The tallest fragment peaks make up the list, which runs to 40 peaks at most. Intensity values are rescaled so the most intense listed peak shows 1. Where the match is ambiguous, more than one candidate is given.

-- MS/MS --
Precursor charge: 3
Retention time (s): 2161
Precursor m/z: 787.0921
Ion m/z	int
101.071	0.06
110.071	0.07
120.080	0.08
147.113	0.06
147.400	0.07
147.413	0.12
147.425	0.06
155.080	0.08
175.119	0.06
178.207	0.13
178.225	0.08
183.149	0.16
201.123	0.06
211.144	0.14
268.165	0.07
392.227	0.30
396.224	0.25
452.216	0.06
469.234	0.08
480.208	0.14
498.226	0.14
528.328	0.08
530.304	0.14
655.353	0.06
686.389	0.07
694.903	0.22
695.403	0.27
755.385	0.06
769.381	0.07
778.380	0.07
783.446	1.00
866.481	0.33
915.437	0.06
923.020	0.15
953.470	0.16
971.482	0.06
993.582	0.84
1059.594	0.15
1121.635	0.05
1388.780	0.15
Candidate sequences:
1) GQESILGQGTPGLQPLPGTPRQK, 0.90
Mods: none
Calculated mass: 2358.2656 Da
Precursor mass error: -4.7 ppm
Matched intensity: 75%
Cleavages seen: 9 of 22
Cleavage: one end was not made by the enzyme
Identified fragments: 101.071: Imm-Q; 147.113: y1; 155.080: int. PG; 183.149: int. PL-CO; 201.123: int. SI; 211.144: int. PL; 268.165: int. PGL; 392.227: y7++; 396.224: int. PGLQ; 498.226: b5-NH3; 528.328: y4; 686.389: y6; 694.903: y13++; 695.403: y13++ iso1; 783.446: y7; 866.481: y17++; 923.020: y18++; 953.470: b10-H2O; 971.482: b10; 993.582: y9; 1121.635: y10; 1388.780: y13

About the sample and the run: Recorded for this sample: run type: standard; material: synthetic tryptic peptide pool. Acquisition: HCD on Orbitrap Fusion ETD. These are synthetic peptides, not a digest.